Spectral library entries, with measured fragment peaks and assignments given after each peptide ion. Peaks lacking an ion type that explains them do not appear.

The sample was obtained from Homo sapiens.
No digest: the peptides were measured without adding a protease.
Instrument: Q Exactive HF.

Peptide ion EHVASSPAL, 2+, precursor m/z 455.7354
70.066  100 [P immonium]
86.097  54 [L/I immonium]
132.102  40 [y1]
593.269  23 [b6-H2O]
366.176  12 [b3]
611.279  12 [b6]
72.082  11 [V immonium]
267.109  10 [b2]
300.192  9 [y3]
437.215  8 [b4]
169.097  8 [int(PA)]
110.072  6 [H immonium]
419.204  6 [b4-H2O]
348.167  6 [b3-H2O]
249.099  6 [b2-H2O]
203.139  5 [y2]
141.102  4 [int(PA-CO)]
506.233  3 [b5-H2O]
Certainty: almost certain, 99%

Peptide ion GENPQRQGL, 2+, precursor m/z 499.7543
698.396  100 [y6]
812.440  18 [y7]
187.072  14 [b2]
70.066  13 [P immonium]
87.056  13 [N immonium]
159.077  12 [a2]
86.097  9 [L/I immonium]
473.284  8 [y4]
341.189  6 [y6-NH3²⁺]
301.114  4 [b3]
601.343  4 [y5]
189.124  3 [y2]
132.102  3 [y1]
299.172  3 [y3-H2O]
681.375  2 [y6-NH3]
682.327  2 [b6]
102.056  2 [E immonium]
456.260  2 [y4-NH3]
Certainty: almost certain, 99%

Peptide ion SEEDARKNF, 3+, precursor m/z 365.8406
635.363  100 [y5]
861.422  97 [y7-H2O]
879.433  84 [y7]
120.081  71 [F immonium]
189.087  70 [a2]
990.465  68 [y8-H2O]
750.390  44 [y6]
1008.475  37 [y8]
217.082  30 [b2]
84.045  26 [E-H2O immonium]
166.087  20 [y1]
102.055  19 [E immonium]
87.056  11 [N immonium]
309.672  8 [y5-NH3²⁺]
263.103  5 [y2-NH3]
Certainty: almost certain, 99%

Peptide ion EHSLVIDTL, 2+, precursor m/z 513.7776
86.097  100 [L/I immonium]
566.296  75 [b5]
74.061  63 [T immonium]
132.102  51 [y1]
233.150  38 [y2]
267.110  25 [b2]
330.167  22 [y3-H2O]
189.088  21 [int(DT-CO)]
449.215  21 [b4-H2O]
548.284  19 [b5-H2O]
354.141  19 [b3]
217.083  17 [int(DT)]
538.300  15 [a5]
467.226  14 [b4]
679.378  13 [b6]
72.082  11 [V immonium]
215.140  11 [y2-H2O]
336.131  10 [b3-H2O]
229.119  9 [int(ID)]
199.073  8 [int(DT-H2O)]
249.099  8 [b2-H2O]
110.072  7 [H immonium]
Certainty: almost certain, 99%